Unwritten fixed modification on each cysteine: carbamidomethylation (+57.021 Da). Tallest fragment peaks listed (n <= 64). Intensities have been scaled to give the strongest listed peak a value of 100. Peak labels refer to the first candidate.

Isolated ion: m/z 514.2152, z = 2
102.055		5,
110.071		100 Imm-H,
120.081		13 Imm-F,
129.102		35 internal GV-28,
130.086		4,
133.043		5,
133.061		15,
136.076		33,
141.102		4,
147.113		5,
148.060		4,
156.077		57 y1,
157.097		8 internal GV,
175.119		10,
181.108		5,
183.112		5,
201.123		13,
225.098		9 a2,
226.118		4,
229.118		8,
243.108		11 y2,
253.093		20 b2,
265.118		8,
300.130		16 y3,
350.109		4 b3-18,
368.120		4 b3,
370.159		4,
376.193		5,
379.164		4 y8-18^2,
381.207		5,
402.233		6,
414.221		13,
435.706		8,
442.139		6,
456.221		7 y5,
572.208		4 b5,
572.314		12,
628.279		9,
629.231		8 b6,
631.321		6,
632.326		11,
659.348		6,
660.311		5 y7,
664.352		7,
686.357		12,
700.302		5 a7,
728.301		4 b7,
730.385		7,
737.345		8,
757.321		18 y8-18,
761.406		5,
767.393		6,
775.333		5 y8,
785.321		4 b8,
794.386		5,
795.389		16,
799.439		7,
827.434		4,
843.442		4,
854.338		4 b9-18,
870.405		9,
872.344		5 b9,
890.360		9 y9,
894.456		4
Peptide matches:
- HDDGFGVGSH - 99%
Molecular formula: C43H58N14O16; Calculated monoisotopic mass: 1026.4155 Da; From protein: Uncharacterized protein LOC116289070 (LOC116289070, A0A6P8H8J2); Residues: 207-216; Neutral mass: 1026.416 Da

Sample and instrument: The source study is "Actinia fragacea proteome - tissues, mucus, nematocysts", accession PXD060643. This sample is of Actinia fragacea origin. Recorded for this sample: extract: SDT buffer protein extract, trypsin digest. Digestion: trypsin. The instrument used was Q Exactive HF.